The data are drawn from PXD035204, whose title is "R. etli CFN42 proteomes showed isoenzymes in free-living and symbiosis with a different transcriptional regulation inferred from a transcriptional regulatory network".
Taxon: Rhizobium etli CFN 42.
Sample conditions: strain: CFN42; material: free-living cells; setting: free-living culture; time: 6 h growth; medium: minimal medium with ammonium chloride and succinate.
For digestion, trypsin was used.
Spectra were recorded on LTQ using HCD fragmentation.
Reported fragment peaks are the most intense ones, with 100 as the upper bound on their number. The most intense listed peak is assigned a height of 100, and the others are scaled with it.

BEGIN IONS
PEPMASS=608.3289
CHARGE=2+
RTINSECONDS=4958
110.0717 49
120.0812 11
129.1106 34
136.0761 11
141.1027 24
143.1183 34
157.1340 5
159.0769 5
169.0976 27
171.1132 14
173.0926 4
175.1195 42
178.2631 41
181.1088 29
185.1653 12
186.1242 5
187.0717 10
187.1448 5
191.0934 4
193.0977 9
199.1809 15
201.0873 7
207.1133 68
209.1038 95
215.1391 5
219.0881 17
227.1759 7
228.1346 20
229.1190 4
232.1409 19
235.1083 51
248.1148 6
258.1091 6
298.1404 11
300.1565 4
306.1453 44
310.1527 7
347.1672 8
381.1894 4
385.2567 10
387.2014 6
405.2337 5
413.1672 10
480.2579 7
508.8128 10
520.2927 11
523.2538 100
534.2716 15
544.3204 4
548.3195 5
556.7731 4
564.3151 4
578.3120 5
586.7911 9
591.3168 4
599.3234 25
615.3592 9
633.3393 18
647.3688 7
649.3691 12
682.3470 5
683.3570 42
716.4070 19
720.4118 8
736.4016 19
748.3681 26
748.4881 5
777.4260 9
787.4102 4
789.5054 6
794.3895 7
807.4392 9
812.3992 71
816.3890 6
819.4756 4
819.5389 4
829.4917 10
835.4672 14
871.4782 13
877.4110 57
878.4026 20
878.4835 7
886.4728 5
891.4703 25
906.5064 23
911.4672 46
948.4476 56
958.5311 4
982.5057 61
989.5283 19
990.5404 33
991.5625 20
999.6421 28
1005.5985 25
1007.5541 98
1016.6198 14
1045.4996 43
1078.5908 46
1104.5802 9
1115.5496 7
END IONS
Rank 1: HATAVTAFLER
ID confidence: 99%
Mods: none | Formula: C54H86N16O16 | Matched intensity: 24% | Backbone bonds with an ion: 7 of 10 | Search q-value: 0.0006 | From protein: Anhydro-N-acetylmuramic acid kinase (anmK, Q2K7Z9) | Protein positions: 81-91 | Measured neutral mass: 1214.643 Da
Peak labels: {"1007.5541": "y9", "209.1038": "b2", "110.0717": "imm. H", "1078.5908": "y10", "175.1195": "y1", "181.1088": "a2", "599.3234": "precursor-H2O++", "906.5064": "y8", "736.4016": "y6", "835.4672": "y7", "120.0812": "imm. F", "310.1527": "b3", "480.2579": "b5", "381.1894": "b4", "191.0934": "b2-H2O", "564.3151": "y4"}